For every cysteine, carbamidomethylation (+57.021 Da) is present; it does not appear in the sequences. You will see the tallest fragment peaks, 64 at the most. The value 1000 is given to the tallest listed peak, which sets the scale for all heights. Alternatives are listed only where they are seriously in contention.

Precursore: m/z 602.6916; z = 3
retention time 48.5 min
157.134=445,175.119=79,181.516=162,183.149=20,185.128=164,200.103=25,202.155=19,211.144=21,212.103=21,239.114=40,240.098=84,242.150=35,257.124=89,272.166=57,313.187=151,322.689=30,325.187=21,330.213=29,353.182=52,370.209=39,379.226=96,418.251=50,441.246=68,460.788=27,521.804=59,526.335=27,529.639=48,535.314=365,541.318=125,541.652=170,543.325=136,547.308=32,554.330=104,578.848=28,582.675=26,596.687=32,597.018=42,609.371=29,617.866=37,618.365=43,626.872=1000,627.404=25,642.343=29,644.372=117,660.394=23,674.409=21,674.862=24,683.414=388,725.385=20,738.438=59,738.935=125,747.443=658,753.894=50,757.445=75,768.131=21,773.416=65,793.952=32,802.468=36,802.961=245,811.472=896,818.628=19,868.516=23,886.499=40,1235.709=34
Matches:
- AIQQLPLRIETPSAIR (99%)
Elemental formula: C80H140N24O23
Mass error: +0.4 ppm
Bonds covered: 10 of 15
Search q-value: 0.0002
Neutral mass: 1805.053 Da
Annotated peaks: a2 = 157.134, y1 = 175.119, int(LP-CO) = 183.149, b2 = 185.128, int(LP) = 211.144, int(IQ) = 242.150, int(QQ) = 257.124, y5++ = 272.166, b3 = 313.187, y6++ = 322.689, int(IQQ) = 370.209, b4 = 441.246, b8++ = 460.788, y9++ = 521.804, a5 = 526.335, y14+++ = 541.318, y14+++ iso1 = 541.652, y5 = 543.325, b5 = 554.330, parent-H2O+++ = 596.687, parent-NH3+++ = 597.018, int(PLRIE) = 609.371, y11-H2O++ = 617.866, y11-NH3++ = 618.365, y11++ = 626.872, y6 = 644.372, y12-H2O++ = 674.409, y12++ = 683.414, y13-H2O++ = 738.438, y13-NH3++ = 738.935, y13++ = 747.443, y7 = 773.416, y14-H2O++ = 802.468, y14-NH3++ = 802.961, y14++ = 811.472, y8 = 886.499, y11-NH3 = 1235.709

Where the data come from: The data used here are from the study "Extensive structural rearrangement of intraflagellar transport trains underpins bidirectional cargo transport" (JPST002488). Sample: Chlamydomonas reinhardtii. The sample: strain: CC-4422 (dhc1b-3, mt+); genotype: dhc1b-3 temperature-sensitive dynein-2 heavy chain mutant; material: cilia; treatment: 34 °C for 10 hours, in situ DSSO cross-linking; medium: Tris-acetate-phosphate (TAP); extract: DSSO cross-linked peptides, size exclusion chromatography fraction; fraction: SEC C4. Protein cleavage by trypsin. Recorded on Orbitrap Eclipse.